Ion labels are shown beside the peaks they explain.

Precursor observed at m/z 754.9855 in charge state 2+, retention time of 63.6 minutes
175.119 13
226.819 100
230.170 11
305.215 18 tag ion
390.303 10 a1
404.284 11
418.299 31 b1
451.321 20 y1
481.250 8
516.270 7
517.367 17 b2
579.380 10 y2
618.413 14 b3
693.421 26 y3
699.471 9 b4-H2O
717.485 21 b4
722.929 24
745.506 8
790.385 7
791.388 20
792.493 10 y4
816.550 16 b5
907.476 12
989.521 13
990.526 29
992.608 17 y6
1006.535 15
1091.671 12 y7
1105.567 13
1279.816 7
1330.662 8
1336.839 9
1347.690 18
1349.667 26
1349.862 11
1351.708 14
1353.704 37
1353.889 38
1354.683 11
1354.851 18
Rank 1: [+304.2071]-LVTVVNQK[+304.2071]
Probability correct: 99%
Precursor mass error: -1.2 ppm
Matched intensity: 32%
Backbone bonds with an ion: 7 of 7
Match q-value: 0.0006

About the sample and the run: Proteolytic enzyme: trypsin. For these measurements the instrument was Orbitrap Fusion Lumos.